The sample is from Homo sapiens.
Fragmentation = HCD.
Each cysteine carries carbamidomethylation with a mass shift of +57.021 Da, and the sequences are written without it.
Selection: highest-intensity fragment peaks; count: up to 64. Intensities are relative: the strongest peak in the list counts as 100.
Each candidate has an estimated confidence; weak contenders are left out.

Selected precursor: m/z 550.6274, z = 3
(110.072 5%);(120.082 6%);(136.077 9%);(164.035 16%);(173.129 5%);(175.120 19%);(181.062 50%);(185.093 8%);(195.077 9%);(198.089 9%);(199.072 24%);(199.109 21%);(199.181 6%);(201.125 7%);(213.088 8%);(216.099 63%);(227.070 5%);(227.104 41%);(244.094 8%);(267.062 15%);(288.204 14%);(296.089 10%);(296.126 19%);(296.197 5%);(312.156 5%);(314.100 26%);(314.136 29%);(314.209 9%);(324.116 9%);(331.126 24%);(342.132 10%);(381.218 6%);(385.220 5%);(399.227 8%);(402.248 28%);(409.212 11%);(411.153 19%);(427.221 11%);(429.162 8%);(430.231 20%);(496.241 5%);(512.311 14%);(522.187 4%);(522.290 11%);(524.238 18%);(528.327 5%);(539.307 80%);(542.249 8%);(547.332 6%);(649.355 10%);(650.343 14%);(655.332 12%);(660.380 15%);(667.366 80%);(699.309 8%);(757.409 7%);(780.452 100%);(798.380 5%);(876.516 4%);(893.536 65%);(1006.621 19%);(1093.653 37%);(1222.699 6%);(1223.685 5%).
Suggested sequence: SQDPESLLLQHNLR (99%)
Modified residues: none | Chemical formula: C70H116N22O24 | Calculated mass: 1648.8533 Da | Share of listed intensity explained: 74% | Precursor neutral mass: 1648.860 Da | Stretches of unproven order: S1-Q2
Fragment assignments: immonium H at 110.072 | SL-CO internal at 173.129 | y_1+ at 175.120 | DP-CO internal at 185.093 | b_2-H2O+ at 198.089 | b_2-NH3+ at 199.072 | PE-CO internal at 199.109 | SL internal at 201.125 | DP internal at 213.088 | b_2+ at 216.099 | PE internal at 227.104 | QD internal at 244.094 | y_2+ at 288.204 | PES-H2O internal at 296.126 | SLL-H2O internal at 296.197 | b_3-NH3+ at 314.100 | PES internal at 314.136 | SLL internal at 314.209 | b_3+ at 331.126 | DPE internal at 342.132 | y_3-NH3+ at 385.220 | y_3+ at 402.248 | b_4-NH3+ at 411.153 | PESL internal at 427.221 | DPES internal at 429.162 | y_4+ at 539.307 | y_9++ at 547.332 | y_5-NH3+ at 650.343 | y_11++ at 660.380 | y_5+ at 667.366 | y_6+ at 780.452 | y_7-NH3+ at 876.516 | y_7+ at 893.536 | y_8+ at 1006.621 | y_9+ at 1093.653 | y_10+ at 1222.699